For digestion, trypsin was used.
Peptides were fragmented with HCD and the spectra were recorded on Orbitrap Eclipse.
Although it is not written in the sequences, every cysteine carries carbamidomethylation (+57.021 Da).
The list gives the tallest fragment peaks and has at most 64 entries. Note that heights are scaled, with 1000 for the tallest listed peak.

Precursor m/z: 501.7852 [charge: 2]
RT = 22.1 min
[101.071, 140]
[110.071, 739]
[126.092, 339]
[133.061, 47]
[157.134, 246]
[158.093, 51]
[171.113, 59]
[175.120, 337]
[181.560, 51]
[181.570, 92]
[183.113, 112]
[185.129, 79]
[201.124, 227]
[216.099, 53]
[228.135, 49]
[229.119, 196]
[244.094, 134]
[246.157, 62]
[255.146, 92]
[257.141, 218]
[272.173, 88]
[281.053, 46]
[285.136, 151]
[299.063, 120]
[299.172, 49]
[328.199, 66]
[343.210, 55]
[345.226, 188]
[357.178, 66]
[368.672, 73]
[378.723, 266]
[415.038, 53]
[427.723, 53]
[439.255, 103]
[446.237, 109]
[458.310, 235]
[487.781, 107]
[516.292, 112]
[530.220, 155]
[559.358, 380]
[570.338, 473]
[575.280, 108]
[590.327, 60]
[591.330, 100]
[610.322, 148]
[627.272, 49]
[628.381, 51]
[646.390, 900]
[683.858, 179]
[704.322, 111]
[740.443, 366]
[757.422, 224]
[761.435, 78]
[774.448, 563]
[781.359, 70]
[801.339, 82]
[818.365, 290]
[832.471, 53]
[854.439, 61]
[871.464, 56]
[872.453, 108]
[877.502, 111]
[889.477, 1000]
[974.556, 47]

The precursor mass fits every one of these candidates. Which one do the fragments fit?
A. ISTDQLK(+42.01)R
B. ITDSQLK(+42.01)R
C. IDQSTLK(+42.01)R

IDQSTLK(+42.01)R, candidate C. The counts of b and y ions that match are 5 for A, 4 for B and 9 for C.

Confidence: 99%
Fragment annotation: y_1 = 175.120, y_2 = 345.226, y_3 = 458.310, y_4 = 559.358, y_5 = 646.390, y_6 = 774.448, y_7 = 889.477, b_2 = 229.119, b_3 = 357.178, y_1-NH3 = 158.093, y_2-NH3 = 328.199, y_5-H2O = 628.381, y_6-NH3 = 757.422, y_6-H2O++ = 378.723, y_7-H2O = 871.464, y_7-NH3 = 872.453, a_2 = 201.124, int QS = 216.099, int DQ = 244.094, imm Q = 101.071, imm K(ac)-NH3 = 126.092